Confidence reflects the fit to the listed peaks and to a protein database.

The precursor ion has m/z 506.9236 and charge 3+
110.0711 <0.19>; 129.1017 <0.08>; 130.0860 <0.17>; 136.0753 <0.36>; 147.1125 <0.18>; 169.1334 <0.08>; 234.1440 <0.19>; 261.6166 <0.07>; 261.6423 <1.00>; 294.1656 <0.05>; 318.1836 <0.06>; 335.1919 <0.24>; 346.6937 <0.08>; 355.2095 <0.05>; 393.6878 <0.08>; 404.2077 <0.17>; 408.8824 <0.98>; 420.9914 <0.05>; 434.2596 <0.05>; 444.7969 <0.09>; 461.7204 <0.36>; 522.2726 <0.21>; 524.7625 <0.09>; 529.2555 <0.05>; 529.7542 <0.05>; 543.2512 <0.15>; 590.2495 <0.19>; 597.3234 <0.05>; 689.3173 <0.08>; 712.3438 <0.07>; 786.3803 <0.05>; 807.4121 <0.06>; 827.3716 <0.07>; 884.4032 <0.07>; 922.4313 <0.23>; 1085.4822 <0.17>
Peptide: HRLDLGDDYVTSK (0.99)
Modified residues: none
Theoretical neutral mass: 1517.7474 Da
Precursor error: +1.0 ppm
Explained intensity: 69%
Bonds covered: 10 of 12
Order not fixed by the main ion series: H1-R2, L3-D4
Ions assigned: 110.0711 Imm-H | 129.1017 y1-18 | 130.0860 y1-17 | 136.0753 Imm-Y | 147.1125 y1 | 234.1440 y2 | 261.6423 b4(2+) | 294.1656 b2 | 318.1836 b5(2+) | 335.1919 y3 | 346.6937 b6(2+) | 404.2077 b7(2+) | 434.2596 y4 | 461.7204 b8(2+) | 522.2726 b4 | 543.2512 b9(2+) | 597.3234 y5 | 712.3438 y6 | 807.4121 b7 | 827.3716 y7 | 884.4032 y8 | 922.4313 b8 | 1085.4822 b9

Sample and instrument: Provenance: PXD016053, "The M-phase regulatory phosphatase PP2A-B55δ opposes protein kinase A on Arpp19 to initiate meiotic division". This sample is of Xenopus laevis origin. Protease used: trypsin. For these measurements the instrument was Q Exactive Plus.